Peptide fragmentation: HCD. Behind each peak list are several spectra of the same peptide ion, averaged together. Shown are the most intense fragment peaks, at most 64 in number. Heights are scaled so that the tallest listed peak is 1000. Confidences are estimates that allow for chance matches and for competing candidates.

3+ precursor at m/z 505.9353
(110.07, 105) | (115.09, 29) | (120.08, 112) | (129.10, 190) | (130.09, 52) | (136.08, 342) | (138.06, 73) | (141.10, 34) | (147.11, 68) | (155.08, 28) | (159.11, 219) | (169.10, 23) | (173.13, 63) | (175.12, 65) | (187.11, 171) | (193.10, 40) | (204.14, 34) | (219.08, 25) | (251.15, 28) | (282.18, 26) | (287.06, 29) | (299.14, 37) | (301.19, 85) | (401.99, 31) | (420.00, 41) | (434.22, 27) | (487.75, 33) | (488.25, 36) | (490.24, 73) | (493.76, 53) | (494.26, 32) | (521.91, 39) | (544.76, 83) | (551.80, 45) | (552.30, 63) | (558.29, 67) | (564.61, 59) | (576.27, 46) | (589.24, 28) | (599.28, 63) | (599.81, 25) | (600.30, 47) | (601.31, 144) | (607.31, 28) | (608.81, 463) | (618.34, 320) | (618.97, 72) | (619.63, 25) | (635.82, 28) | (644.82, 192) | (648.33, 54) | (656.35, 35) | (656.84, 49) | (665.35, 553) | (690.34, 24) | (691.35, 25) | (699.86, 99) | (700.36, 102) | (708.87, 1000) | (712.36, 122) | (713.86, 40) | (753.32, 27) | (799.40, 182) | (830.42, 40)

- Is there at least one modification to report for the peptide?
  No, there is none to report.

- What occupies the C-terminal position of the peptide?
  Lysine [K].

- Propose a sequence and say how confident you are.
  VSITERPDWREK, confident, 99%

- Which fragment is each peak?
    129.10 y1-18
  130.09 y1-17
  147.11 y1
  159.11 a2
  169.10 b2-18
  187.11 b2
  282.18 b3-18
  493.76 y7^2
  558.29 y8^2
  599.81 y9-18^2
  600.30 y9-17^2
  608.81 y9^2
  618.34 y4
  656.35 y10-18^2
  656.84 y10-17^2
  665.35 y10^2
  699.86 y11-18^2
  700.36 y11-17^2
  708.87 y11^2
  830.42 y6